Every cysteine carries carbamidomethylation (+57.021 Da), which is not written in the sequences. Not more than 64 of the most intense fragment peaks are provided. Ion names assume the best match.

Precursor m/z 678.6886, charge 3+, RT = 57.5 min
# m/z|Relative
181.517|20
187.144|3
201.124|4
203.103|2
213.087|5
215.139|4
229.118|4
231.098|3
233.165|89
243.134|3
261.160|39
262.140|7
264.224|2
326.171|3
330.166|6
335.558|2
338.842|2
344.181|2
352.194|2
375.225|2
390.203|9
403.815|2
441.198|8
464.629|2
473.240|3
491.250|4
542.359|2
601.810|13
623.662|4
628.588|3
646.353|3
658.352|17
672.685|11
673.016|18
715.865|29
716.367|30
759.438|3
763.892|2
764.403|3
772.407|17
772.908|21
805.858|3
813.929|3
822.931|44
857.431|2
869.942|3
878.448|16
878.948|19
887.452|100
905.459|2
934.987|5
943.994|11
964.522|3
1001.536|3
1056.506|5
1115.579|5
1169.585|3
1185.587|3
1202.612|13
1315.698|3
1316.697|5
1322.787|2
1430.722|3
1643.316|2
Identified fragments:
y15++	887.452
a2+	233.165
y14++	822.931
b2+	261.160
y12++ iso1	716.367
y12++	715.865
b13++	772.908
b15-NH3++ iso1	878.948
precursor-NH3+++	673.016
y13++	772.407
y11++	658.352
b15-NH3++	878.448
y10++	601.810
y10+	1202.612
y16++	943.994
precursor-H2O+++	672.685
b3+	390.203
y2+	262.140
int(TLD)	330.166
y11+ iso1	1316.697
y9+	1115.579
int(ET-H2O)	213.087
y16-H2O++	934.987
b4+	491.250
int(TL)	215.139
int(LS)	201.124
int(LD)	229.118
int(LET-H2O)	326.171
y10-NH3+	1185.587
y8+	1001.536
int(TL-CO)	187.144
b4-H2O+	473.240
y11+	1315.698
y5+	646.353
int(ET)	231.098
int(LE)	243.134
y14-H2O++	813.929
y6+	759.438
y12+	1430.722
int(ET-CO)	203.103
y3+	375.225
int(LET)	344.181
Peptide call: FLETLDLSNNQLRDLDK, 0.99
Modifications: none
Theoretical neutral mass: 2033.0429 Da
Error: +0.5 ppm
Share of listed intensity explained: 88%
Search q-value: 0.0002
Source protein: Flagellar associated protein (CHLRE_06g268650v5, A0A2K3DN67)
Position in protein: 91-107
Order taken from the database: N10-Q11, D16-K17

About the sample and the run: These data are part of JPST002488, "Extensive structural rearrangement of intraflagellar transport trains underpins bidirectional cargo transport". The sample derives from Chlamydomonas reinhardtii. Proteins were proteolysed with trypsin. The instrument in this experiment was Orbitrap Eclipse.